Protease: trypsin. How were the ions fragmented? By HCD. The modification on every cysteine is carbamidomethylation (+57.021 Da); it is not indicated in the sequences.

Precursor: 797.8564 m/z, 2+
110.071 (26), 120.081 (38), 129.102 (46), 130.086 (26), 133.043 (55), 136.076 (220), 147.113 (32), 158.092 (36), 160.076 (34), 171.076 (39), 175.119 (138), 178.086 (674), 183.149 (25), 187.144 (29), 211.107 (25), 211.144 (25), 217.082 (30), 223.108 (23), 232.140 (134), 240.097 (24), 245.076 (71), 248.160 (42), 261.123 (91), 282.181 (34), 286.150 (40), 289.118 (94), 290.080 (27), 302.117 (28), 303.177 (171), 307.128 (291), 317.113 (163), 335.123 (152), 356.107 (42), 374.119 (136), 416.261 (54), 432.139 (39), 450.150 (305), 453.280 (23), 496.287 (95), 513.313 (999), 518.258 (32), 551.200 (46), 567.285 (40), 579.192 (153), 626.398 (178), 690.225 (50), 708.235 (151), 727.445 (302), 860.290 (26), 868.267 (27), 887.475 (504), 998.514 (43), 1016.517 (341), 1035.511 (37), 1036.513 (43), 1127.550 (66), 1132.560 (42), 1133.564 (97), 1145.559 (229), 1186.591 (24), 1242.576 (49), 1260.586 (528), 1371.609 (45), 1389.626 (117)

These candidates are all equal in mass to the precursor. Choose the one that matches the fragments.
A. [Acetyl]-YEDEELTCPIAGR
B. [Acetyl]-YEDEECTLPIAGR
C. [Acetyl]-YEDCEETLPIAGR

[Acetyl]-YEDEECTLPIAGR, candidate B. Matched fragment ions of the b and y series: 14 for A, 17 for B and 13 for C.

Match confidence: confident, 99%
Assigned peaks:
| m/z | ion |
|---|---|
| 175.12 | y1 |
| 232.14 | y2 |
| 303.18 | y3 |
| 416.26 | y4 |
| 513.31 | y5 |
| 626.40 | y6 |
| 727.45 | y7 |
| 887.48 | y8 |
| 1016.52 | y9 |
| 1145.56 | y10 |
| 1260.59 | y11 |
| 1389.63 | y12 |
| 335.12 | b2 |
| 450.15 | b3 |
| 579.19 | b4 |
| 708.24 | b5 |
| 868.27 | b6 |
| 158.09 | y1-NH3 |
| 286.15 | y3-NH3 |
| 496.29 | y5-NH3 |
| 998.51 | y9-H2O |
| 1127.55 | y10-H2O |
| 1242.58 | y11-H2O |
| 1371.61 | y12-H2O |
| 317.11 | b2-H2O |
| 432.14 | b3-H2O |
| 690.23 | b5-H2O |
| 178.09 | a1 |
| 307.13 | a2 |
| 551.20 | a4 |
| 183.15 | int LP-CO |
| 211.14 | int LP |
| 217.08 | int ED-CO |
| 245.08 | int ED |
| 282.18 | int PIA |
| 290.08 | int EC |
| 356.11 | int EDE-H2O |
| 374.12 | int EDE |
| 133.04 | imm(C(cam)) |
| 136.08 | imm(Y) |